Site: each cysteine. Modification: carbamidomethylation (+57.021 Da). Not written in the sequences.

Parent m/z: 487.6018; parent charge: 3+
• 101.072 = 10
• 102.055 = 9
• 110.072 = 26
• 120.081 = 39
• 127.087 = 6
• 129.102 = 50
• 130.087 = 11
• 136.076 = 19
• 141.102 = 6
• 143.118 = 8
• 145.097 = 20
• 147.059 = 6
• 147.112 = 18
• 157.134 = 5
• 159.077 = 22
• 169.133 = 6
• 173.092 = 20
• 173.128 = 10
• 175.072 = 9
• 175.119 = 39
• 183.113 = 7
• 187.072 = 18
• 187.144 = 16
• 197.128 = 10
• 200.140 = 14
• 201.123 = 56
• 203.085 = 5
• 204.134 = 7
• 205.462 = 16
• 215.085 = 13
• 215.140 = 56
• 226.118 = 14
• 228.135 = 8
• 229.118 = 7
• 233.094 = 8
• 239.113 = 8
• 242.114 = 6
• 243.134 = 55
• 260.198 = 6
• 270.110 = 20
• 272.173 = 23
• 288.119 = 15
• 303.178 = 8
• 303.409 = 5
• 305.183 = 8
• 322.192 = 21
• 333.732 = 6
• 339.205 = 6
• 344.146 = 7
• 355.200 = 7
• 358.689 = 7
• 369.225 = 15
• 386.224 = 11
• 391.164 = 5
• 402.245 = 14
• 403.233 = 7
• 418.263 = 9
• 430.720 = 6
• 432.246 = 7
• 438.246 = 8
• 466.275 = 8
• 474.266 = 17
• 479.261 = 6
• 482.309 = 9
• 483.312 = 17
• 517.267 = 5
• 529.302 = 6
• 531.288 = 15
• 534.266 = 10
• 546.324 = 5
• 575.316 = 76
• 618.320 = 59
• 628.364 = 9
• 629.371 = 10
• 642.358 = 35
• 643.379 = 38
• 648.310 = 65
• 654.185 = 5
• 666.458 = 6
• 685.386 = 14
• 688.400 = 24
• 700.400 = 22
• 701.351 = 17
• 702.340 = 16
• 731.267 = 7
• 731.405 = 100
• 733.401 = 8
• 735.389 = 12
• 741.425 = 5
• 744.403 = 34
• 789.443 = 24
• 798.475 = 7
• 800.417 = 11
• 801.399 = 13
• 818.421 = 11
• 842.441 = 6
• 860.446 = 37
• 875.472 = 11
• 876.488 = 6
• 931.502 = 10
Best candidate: TRFENLGPQLTGK 99%
Modifications: none; Theoretical neutral mass: 1459.7783 Da; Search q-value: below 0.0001
Fragment matches: 101.072 = immonium Q, 102.055 = immonium E, 120.081 = immonium F, 129.102 = y(1)-18, 130.087 = y(1)-17, 147.112 = y(1), 201.123 = y(4)-17^2+, 204.134 = y(2), 305.183 = y(3), 322.192 = y(6)^2+, 339.205 = int(PQL), 391.164 = int(FEN), 418.263 = y(4), 529.302 = y(5)-17, 534.266 = b(4), 546.324 = y(5), 643.379 = y(6), 648.310 = b(5), 700.400 = y(7), 818.421 = b(7)

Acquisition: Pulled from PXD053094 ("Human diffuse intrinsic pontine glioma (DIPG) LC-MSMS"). Organism: Homo sapiens. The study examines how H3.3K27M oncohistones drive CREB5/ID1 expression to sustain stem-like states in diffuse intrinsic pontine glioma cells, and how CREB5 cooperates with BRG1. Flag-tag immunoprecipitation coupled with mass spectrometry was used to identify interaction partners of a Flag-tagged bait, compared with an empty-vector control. Experimental condition: material: anti-Flag immunoprecipitate from whole-cell lysate; extract: Flag affinity pull-down, SDS-PAGE gel bands. Proteins were cut into peptides with trypsin. Measured on Q Exactive HF (HCD).